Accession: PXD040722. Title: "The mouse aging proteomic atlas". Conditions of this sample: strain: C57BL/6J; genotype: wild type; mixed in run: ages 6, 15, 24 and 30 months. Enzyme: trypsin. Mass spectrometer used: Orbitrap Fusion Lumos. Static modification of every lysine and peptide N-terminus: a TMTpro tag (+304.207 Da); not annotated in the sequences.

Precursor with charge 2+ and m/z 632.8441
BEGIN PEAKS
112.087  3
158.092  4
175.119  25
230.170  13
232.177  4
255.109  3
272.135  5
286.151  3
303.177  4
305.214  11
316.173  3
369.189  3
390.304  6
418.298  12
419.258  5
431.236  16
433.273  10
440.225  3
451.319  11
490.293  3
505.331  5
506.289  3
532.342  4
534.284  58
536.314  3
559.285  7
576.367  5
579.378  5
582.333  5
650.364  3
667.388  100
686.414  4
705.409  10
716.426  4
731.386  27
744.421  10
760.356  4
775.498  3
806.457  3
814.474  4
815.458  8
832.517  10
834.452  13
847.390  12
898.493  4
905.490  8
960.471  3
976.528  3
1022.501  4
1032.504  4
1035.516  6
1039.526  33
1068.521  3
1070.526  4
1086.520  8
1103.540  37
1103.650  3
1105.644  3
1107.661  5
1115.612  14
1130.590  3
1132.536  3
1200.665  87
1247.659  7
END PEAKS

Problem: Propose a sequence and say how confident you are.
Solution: LSAEEAANR
Chance of being right: 99%

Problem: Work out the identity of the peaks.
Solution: 112.087 = immonium R-NH3; 158.092 = y1-NH3; 175.119 = y1; 272.135 = y2-NH3; 305.214 = intact tag; 390.304 = a1; 418.298 = b1; 431.236 = y4; 505.331 = b2; 576.367 = b3; 705.409 = b4; 760.356 = y7; 806.457 = a5; 834.452 = b5; 847.390 = y8; 905.490 = b6; 976.528 = b7

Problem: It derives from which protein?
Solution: Neurobeachin-like protein 2 (Nbeal2, Q6ZQA0), residues 2334 to 2342.

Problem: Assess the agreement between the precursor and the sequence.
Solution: Calculated m/z: 632.8445; error: -0.6 ppm.

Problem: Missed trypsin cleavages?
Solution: Missed sites: 0.